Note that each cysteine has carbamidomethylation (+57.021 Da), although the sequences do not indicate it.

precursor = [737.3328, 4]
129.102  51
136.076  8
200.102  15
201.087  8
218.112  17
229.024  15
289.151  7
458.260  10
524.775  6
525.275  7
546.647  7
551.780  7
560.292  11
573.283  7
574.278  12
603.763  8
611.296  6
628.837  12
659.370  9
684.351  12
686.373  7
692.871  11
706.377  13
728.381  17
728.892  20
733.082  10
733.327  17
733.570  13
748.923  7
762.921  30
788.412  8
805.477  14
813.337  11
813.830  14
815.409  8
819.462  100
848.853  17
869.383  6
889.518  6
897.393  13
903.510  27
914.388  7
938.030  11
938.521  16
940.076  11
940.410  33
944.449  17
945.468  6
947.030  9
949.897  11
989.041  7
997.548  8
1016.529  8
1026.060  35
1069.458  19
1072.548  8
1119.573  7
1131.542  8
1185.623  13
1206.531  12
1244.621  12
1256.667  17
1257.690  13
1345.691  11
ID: KEIRTQYEAMASSNMHEAEEWYRS - probable
Molecular formula: C125H188N36O43S2
Calculated monoisotopic mass: 2945.3072 Da
Matched intensity: 24%
Bond coverage: 10 of 23
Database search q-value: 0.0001
Protein's organism: Homo sapiens
Neutral mass: 2945.302 Da
Matched peaks: 611.296 y4, 869.383 y6 +EE, 940.410 y7 +A, 1069.458 y8 +E, 1206.531 y9 +H, 603.763 y9++, 813.337 y13++, 848.853 y14++ +A, 914.388 y15++ +M, 949.897 y16++ +A, 940.076 y23+++, 524.775 b8++, 1119.573 b9 +A, 560.292 b9++, 551.780 b9-NH3++, 733.082 precursor-NH3++++, 136.076 imm. Y, 525.275 b8++ 13C, 733.327 precursor-NH3++++ 13C

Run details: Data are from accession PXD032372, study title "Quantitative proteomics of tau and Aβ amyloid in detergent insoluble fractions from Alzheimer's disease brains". The analysed material came from Homo sapiens. Recorded for this sample: material: frontal cortex; clinical group: Alzheimer's disease. Protease: Lys-N. Acquisition: HCD on Orbitrap Eclipse.